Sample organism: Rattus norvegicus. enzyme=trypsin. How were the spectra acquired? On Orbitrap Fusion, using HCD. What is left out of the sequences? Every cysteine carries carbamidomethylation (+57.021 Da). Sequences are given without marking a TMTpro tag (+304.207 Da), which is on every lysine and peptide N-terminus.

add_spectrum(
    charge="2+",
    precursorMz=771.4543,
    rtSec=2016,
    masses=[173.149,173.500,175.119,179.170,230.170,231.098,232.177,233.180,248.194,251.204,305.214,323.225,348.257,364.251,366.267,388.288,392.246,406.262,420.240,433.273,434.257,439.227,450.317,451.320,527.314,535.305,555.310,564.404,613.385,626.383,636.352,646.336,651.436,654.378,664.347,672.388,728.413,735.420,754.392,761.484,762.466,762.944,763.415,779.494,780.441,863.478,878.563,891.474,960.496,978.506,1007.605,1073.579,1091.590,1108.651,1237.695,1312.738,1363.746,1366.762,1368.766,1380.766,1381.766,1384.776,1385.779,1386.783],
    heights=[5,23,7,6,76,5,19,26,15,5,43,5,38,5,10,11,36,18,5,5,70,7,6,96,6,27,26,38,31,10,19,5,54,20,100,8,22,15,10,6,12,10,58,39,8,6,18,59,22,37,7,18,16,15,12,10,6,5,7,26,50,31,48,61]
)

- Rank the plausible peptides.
  ETEVQSLK
Posterior probability: 99%

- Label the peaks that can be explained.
  231.098 [internal-TE], 305.214 [tag ion], 406.262 [a1], 434.257 [b1], 451.320 [y1], 535.305 [b2], 564.404 [y2], 636.352 [a3], 646.336 [b3-H2O], 651.436 [y3], 664.347 [b3], 735.420 [a4], 761.484 [y4-H2O], 762.466 [y4-NH3], 762.944 [precursor-NH3++], 763.415 [b4], 779.494 [y4], 863.478 [a5], 878.563 [y5], 891.474 [b5], 960.496 [b6-H2O], 978.506 [b6], 1007.605 [y6], 1073.579 [b7-H2O], 1091.590 [b7], 1108.651 [y7]

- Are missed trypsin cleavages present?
  No missed cleavages.

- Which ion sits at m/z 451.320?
  m/z 451.320 represents y1, namely the last residue (K), charge 1+.

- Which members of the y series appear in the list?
  y1, y2, y3, y4, y5, y6 and y7.

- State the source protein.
  Thyroid hormone receptor interactor 11 (Trip11, A0A8I5ZKA2), residues 611 to 618; the same sequence is also encoded elsewhere (other genes: 1).